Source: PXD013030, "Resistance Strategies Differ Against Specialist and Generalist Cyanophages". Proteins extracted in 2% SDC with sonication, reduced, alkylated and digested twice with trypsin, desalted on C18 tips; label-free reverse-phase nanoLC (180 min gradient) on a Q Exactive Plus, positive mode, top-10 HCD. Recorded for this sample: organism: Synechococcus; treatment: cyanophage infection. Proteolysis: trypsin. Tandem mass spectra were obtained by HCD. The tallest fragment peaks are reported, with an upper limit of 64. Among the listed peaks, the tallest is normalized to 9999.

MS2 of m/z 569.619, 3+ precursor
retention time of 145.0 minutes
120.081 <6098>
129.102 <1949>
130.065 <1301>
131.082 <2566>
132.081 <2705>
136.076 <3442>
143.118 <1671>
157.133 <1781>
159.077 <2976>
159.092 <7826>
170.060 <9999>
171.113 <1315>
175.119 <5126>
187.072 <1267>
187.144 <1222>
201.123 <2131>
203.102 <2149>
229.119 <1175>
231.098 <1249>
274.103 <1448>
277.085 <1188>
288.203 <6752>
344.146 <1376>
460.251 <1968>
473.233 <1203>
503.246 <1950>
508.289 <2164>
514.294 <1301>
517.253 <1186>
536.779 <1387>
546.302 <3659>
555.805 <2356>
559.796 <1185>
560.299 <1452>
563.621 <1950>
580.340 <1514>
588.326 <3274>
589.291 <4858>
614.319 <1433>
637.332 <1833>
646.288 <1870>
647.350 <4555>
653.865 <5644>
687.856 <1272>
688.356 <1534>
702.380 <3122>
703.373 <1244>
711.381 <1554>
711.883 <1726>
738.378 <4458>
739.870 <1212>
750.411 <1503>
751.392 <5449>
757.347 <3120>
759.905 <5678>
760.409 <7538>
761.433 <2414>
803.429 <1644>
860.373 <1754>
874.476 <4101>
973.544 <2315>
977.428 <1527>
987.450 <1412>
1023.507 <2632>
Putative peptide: LRN[Deamidated]AADDFTLEGDLR
Est. probability: 0.90
Monoisotopic mass: 1705.8271 Da; Matched intensity: 20%; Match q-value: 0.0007; Precursor neutral mass: 1705.835 Da
Annotation: 120.081 -> immonium F, 175.119 -> y(1), 288.203 -> y(2), 460.251 -> y(4), 589.291 -> y(5), 702.380 -> y(6), 757.347 -> b(7), 803.429 -> y(7), 987.450 -> b(9)-H2O